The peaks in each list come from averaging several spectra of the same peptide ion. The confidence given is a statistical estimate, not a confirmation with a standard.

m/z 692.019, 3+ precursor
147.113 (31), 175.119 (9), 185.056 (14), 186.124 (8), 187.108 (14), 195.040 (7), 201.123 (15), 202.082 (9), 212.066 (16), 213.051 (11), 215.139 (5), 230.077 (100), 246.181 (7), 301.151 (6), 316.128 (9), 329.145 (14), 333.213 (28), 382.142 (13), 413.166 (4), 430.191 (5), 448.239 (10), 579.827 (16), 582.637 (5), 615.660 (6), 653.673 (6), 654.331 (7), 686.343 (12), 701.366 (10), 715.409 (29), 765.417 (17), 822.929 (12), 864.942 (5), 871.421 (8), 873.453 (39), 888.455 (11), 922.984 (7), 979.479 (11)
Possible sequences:
  DNVTDKNELRQALEDSVK: 99%
Modifications: none | Chemical formula: C85H144N26O34 | Calculated mass: 2073.0338 Da | Protein match: Asparagine synthetase B [glutamine-hydrolyzing] (asnB, P22106) | Protein positions: 204-221 | Organism: Escherichia coli | Residues whose order the peaks leave open: N7-E8, L9-E14
Fragment ions: 147.113 -> y1 | 187.108 -> internal SV | 201.123 -> internal VT | 202.082 -> a2 | 212.066 -> b2-18 | 213.051 -> b2-17 | 230.077 -> b2 | 246.181 -> y2 | 301.151 -> a3 | 329.145 -> b3 | 333.213 -> y3 | 413.166 -> b4-17 | 430.191 -> b4 | 448.239 -> y4 | 579.827 -> y10^2 | 582.637 -> y15^3 | 615.660 -> y16^3 | 653.673 -> y17^3 | 686.343 -> precursor-17^3 | 701.366 -> y12^2 | 765.417 -> y13^2 | 822.929 -> y14^2 | 864.942 -> y15-17^2 | 871.421 -> b15^2 | 873.453 -> y15^2 | 922.984 -> y16^2

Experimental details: The sample was prepared from Escherichia coli. For these spectra the fragmentation method was HCD.